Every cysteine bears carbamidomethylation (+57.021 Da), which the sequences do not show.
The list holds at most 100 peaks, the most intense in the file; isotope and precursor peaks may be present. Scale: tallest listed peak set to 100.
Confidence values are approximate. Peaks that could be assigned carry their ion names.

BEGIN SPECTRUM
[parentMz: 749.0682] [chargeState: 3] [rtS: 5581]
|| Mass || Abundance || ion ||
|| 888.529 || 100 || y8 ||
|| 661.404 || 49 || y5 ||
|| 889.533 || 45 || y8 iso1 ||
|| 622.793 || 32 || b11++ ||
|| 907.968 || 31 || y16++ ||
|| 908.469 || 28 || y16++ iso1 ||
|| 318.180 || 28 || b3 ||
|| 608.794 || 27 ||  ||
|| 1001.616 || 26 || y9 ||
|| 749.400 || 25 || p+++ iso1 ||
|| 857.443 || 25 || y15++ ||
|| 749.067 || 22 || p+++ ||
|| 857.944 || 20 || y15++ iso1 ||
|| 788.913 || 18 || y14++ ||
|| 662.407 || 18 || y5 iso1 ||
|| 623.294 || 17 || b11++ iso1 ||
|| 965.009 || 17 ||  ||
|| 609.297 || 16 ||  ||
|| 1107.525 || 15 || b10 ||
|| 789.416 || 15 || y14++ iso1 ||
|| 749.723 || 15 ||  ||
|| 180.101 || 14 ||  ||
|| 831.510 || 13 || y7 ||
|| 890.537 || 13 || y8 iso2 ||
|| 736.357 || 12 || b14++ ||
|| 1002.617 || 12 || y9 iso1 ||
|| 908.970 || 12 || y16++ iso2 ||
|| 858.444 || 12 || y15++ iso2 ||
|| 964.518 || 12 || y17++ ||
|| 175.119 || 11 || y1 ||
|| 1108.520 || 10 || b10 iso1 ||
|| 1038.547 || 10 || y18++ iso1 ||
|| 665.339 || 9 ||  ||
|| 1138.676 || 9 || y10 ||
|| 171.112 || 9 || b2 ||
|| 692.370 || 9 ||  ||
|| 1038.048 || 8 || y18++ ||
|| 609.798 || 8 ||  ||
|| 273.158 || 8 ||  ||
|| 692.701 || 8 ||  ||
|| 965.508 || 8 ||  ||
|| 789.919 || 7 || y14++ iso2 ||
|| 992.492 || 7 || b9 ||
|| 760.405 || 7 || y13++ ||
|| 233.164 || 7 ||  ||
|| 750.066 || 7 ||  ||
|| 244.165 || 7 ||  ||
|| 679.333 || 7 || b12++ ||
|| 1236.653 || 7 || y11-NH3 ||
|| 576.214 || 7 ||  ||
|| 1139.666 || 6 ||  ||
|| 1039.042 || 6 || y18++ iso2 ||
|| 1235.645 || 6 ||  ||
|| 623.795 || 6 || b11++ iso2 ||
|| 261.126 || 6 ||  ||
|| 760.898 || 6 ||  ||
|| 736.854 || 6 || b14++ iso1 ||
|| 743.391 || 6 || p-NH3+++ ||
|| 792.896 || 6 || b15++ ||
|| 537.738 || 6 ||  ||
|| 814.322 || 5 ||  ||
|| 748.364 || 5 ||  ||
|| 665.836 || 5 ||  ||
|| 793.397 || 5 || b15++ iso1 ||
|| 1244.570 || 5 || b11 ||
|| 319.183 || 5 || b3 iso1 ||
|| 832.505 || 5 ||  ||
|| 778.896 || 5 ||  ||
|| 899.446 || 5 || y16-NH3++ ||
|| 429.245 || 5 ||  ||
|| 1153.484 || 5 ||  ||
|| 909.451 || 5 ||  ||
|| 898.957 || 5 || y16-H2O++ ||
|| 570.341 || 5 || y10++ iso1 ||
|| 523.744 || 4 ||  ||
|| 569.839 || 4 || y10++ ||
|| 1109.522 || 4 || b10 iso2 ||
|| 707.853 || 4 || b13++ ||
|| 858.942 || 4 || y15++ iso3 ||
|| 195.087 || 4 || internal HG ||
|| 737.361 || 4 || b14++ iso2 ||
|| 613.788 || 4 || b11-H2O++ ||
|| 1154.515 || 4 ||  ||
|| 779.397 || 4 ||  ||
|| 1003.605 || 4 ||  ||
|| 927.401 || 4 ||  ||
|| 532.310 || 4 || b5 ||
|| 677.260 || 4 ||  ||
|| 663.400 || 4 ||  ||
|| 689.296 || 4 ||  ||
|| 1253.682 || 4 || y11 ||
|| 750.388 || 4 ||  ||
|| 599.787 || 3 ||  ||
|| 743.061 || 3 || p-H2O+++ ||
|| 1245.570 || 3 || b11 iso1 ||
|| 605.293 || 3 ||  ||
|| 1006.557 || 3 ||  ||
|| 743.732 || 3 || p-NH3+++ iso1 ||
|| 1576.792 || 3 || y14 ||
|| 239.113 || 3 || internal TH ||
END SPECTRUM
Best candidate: GLFITHGHEDHIGGIPYLLR
Chance of being right: 0.99
PTMs: none | Calculated monoisotopic mass: 2244.1804 Da | Precursor mass error: +1.1 ppm | Cleavages seen: 14 of 19 | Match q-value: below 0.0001 | Source protein: Ribonuclease J (rnj, A0ABM5LVU7) | Protein's organism: Bacillus atrophaeus | Precursor neutral mass: 2244.183 Da

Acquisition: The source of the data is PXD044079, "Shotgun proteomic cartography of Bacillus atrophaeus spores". The sample was taken from Bacillus atrophaeus ATCC 9372. Conditions of this sample: strain: ATCC 9372; material: spores; extract: SDS-PAGE single band, trypsin digest. Cleavage enzyme: trypsin. Mass spectrometer used: Q Exactive HF.